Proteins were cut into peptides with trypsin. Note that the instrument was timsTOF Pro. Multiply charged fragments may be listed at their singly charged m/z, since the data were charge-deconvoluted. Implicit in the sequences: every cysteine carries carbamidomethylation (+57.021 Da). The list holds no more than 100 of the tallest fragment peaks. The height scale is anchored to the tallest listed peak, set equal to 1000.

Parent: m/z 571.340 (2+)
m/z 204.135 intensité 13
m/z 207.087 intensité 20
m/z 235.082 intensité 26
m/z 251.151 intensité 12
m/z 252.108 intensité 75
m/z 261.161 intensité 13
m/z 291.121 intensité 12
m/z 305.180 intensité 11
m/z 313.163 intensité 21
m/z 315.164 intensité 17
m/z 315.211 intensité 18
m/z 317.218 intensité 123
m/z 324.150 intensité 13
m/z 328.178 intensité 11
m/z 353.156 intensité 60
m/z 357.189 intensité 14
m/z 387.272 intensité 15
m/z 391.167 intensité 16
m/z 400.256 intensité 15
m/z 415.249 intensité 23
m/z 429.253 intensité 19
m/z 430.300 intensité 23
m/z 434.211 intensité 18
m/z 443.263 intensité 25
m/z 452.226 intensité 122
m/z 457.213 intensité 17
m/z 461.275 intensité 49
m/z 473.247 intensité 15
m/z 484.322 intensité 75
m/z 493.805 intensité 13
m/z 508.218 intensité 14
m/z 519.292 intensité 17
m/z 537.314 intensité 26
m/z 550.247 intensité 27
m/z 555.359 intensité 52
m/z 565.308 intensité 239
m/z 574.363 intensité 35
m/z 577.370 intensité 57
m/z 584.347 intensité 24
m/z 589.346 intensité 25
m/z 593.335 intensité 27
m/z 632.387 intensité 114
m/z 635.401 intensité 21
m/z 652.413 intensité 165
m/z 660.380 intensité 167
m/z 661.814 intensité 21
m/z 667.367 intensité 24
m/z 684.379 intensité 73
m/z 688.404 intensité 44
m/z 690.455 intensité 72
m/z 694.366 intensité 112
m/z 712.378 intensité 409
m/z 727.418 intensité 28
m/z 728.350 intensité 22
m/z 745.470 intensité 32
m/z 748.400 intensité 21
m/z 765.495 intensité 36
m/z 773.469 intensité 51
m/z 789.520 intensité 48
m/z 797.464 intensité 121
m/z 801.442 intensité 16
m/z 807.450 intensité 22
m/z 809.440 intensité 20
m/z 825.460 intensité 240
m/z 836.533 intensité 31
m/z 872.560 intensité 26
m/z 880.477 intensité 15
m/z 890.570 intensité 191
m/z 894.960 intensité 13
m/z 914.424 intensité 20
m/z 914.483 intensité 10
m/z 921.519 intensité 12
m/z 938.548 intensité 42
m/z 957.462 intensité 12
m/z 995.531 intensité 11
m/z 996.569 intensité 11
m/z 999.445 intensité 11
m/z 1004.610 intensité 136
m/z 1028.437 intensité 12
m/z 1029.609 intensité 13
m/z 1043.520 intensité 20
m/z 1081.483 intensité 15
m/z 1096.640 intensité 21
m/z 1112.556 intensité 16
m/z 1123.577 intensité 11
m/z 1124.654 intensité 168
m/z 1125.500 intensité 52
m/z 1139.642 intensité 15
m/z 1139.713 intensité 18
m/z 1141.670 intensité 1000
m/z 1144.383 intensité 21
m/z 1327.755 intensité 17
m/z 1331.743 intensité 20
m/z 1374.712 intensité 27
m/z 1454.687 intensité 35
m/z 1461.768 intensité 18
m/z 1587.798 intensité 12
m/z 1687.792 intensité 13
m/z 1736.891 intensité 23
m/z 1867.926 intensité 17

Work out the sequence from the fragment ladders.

Since the precursor at m/z 571.340 has charge 2+, its neutral mass is 1140.665 Da.

y-ion ladder, read starting at the C-terminus, from H2O plus a proton (19.018):
y2 204.135: +185.117 = perhaps G + K (order unknown)
y3 317.218: +113.083 = L/I
y4 430.300: +113.082 = L/I
y5 577.370: +147.070 = F
y6 690.455: +113.085 = L/I
y7 789.520: +99.065 = V
y8 890.570: +101.050 = T
y9 1004.610: +114.040 = N
Interval from the last y ion to the full peptide (MH+): 137.06 = H

b series (read from the N-terminus; start 1.007, a proton):
b2 252.108: +251.101 = perhaps H + N (order unknown)
b3 353.156: +101.048 = T
b4 452.226: +99.070 = V
b5 565.308: +113.082 = L/I
b6 712.378: +147.070 = F
b7 825.460: +113.082 = L/I
b8 938.548: +113.088 = L/I
Taking water and the last b ion from MH+ leaves 185.11 = perhaps G + K (order unknown)

So far the sequence reads HNTVLFLL<gap 185.117>, with masses in place of the unread parts. Any L could be I.

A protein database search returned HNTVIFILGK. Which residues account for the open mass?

Gap 185.117 -> GK (185.116)
Whole peptide: calculated 1140.666 Da, measured 1140.665.

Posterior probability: 99%
Peak annotations: y2 = 204.135 | b2-NH3 = 235.082 | b2 = 252.108 | int. NTV = 315.164 | y3 = 317.218 | b3 = 353.156 | y4 = 430.300 | b4-H2O = 434.211 | b4 = 452.226 | int. TVIF = 461.275 | y9-H2O^2 = 493.805 | a5 = 537.314 | b5 = 565.308 | y5 = 577.370 | a6 = 684.379 | y6 = 690.455 | b6-H2O = 694.366 | b6 = 712.378 | y7 = 789.520 | a7 = 797.464 | b7-H2O = 807.450 | b7 = 825.460 | y8-H2O = 872.560 | y8 = 890.570 | b8-NH3 = 921.519 | b8 = 938.548 | y9 = 1004.610 | precursor = 1141.670